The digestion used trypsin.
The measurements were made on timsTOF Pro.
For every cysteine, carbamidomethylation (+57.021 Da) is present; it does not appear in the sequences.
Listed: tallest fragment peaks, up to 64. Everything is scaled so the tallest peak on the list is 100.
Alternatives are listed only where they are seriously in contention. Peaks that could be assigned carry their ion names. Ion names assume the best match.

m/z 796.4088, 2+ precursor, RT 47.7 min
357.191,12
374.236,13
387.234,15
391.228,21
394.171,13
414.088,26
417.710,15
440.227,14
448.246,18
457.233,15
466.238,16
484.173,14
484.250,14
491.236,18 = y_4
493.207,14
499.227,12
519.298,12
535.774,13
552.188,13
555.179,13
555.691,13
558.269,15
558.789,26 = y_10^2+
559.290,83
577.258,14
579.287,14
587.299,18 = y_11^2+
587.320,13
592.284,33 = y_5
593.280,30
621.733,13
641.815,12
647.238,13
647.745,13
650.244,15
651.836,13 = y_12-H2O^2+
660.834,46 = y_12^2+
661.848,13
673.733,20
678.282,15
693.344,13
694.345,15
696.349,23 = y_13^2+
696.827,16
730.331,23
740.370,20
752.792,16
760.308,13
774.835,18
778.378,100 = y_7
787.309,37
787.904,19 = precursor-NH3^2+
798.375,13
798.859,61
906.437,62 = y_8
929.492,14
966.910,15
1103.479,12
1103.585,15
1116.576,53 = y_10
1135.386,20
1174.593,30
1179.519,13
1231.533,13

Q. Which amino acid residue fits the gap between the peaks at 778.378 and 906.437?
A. Here the gap is 128.059, a match for glutamine (Q) with its residue mass of 128.059.

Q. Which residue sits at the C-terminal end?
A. Arginine, R.

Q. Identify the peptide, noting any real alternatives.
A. LSAFGPIQSVTVCGR
ID confidence: 0.99

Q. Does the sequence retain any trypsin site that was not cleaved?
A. No site was missed.

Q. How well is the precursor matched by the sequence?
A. Expected m/z 796.4167; deviation -9.9 ppm.

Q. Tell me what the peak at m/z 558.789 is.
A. The ion observed at m/z 558.789 is y_10^2+. It represents the last 10 residues (PIQSVTVCGR), charge 2+.

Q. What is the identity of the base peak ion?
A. m/z 778.378: y_7, the last 7 residues (SVTVCGR), charge 1+.